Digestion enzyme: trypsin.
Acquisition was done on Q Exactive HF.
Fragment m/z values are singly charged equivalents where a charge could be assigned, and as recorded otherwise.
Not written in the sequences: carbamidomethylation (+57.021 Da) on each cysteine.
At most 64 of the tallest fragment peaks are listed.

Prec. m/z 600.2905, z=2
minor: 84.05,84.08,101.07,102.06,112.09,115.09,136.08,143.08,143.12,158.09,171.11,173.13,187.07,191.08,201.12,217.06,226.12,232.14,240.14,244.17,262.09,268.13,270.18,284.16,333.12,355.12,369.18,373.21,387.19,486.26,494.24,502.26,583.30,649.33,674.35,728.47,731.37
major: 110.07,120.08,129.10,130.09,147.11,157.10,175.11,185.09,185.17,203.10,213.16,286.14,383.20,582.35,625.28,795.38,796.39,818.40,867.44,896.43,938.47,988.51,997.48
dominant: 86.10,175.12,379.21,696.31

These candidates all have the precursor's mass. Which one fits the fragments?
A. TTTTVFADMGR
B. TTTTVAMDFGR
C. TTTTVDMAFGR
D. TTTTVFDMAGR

TTTTVAMDFGR (B). Ion types: b and y; matched: 7 for A, 10 for B, 8 for C and 7 for D.

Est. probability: 99%
Ions assigned:
- 175.12: y1
- 232.14: y2
- 379.21: y3
- 494.24: y4
- 625.28: y5
- 696.31: y6
- 795.38: y7
- 896.43: y8
- 997.48: y9
- 203.10: b2
- 158.09: y1-NH3
- 185.09: b2-H2O
- 286.14: b3-H2O
- 387.19: b4-H2O
- 175.11: a2
- 373.21: int TTVA
- 112.09: imm R-NH3
- 120.08: imm F